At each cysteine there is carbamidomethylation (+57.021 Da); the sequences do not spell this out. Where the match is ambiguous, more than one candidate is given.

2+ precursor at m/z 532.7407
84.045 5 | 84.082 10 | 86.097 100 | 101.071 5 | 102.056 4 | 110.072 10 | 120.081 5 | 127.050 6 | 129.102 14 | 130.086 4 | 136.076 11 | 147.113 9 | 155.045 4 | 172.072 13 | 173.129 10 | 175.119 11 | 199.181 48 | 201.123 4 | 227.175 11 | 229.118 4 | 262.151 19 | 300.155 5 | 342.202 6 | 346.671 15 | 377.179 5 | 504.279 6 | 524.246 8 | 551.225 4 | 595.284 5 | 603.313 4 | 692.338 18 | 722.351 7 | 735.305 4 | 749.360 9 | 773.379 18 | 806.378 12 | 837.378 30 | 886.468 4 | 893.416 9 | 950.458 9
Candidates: {"GNSGGPAFDSR": 0.99}
Mods: none | Monoisotopic mass: 1063.4683 Da | Error: -1.4 ppm | Bonds covered: 9 of 10
Matched peaks:
m/z 175.119: y1
m/z 262.151: y2
m/z 377.179: y3
m/z 524.246: y4
m/z 595.284: y5
m/z 692.338: y6
m/z 346.671: y6++
m/z 749.360: y7
m/z 806.378: y8
m/z 893.416: y9
m/z 172.072: b2
m/z 155.045: b2-NH3
m/z 120.081: Imm-F

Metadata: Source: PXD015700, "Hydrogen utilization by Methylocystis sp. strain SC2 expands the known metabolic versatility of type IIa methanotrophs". The sample is from Methylocystis hydrogenophila. Sample conditions: strain: SC2; material: cells. Proteins were proteolysed with trypsin. The instrument was Q Exactive.